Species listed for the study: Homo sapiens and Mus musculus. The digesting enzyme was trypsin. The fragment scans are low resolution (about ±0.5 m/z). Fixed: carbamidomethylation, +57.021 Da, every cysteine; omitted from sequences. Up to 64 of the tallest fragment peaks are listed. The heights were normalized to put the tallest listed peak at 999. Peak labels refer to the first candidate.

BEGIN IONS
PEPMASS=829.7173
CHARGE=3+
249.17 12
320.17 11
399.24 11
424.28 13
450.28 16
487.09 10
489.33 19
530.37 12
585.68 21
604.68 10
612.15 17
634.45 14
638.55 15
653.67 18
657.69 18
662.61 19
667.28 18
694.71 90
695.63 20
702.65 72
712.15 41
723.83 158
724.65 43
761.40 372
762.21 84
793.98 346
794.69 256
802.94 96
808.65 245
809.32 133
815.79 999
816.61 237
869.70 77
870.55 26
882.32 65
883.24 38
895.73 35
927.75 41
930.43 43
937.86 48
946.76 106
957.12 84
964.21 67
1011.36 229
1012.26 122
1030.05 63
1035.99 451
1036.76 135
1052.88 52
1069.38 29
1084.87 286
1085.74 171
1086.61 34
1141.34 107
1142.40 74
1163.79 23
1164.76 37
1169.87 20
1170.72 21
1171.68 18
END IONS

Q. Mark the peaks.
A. 1169.87 y9, 585.68 y9++, 702.65 y11++ +AY, 882.32 y14++ +DED, 946.76 y15++ +E, 1011.36 y16++ +E, 1084.87 y17++ +M[+15.9949], 1141.34 y18++ +L, 761.40 y18+++, 723.83 b11++, 815.79 y13-H2O++ or y13-NH3++

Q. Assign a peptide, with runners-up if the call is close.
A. [+43.0058]-YLM[+15.9949]EEDEDAYKKQFSQYIK
Probability correct: 0.85

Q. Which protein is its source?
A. Large ribosomal subunit protein uL18 (RPL5, P46777, Homo sapiens), residues 210 to 228; the same sequence is also encoded elsewhere (other genes: 1).

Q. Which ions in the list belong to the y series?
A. y9, y11, y14, y15, y16, y17 and y18.

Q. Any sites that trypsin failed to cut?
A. The enzyme failed to cut after K11 and K12, giving a count of 2.